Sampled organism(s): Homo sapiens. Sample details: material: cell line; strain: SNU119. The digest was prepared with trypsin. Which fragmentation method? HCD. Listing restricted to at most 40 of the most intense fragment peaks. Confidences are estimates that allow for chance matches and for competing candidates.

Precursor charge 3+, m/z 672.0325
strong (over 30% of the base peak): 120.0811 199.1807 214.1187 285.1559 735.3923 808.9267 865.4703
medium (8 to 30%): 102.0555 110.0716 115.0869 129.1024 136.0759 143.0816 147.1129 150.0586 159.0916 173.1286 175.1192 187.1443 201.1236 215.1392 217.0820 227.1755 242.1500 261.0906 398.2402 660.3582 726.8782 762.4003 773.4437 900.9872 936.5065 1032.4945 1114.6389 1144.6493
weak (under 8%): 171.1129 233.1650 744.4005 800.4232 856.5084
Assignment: (+43.01)-VAALFPALRPGGFQAHYR
How sure: 90%
Other candidates: none
PTMs: carbamylation on the N-terminus
Molecular formula: C94H140N28O22
Calculated monoisotopic mass: 2013.0697 Da
Error: +3.0 ppm
Cleavages seen: 7 of 17
Source protein: Sequestosome-1 (SQSTM1, Q13501)
Taxon: Homo sapiens
Neutral mass: 2013.076 Da
Residues whose order the peaks leave open: P6-R9, P10-Y17
Explained peaks: 175.1192 -> y1; 1032.4945 -> y9; 735.3923 -> y13++; 808.9267 -> y14++; 865.4703 -> y15++; 900.9872 -> y16++; 936.5065 -> y17++; 143.0816 -> b1; 214.1187 -> b2; 285.1559 -> b3; 398.2402 -> b4; 726.8782 -> y13-NH3++; 115.0869 -> a1; 110.0716 -> Imm-H; 120.0811 -> Imm-F; 136.0759 -> Imm-Y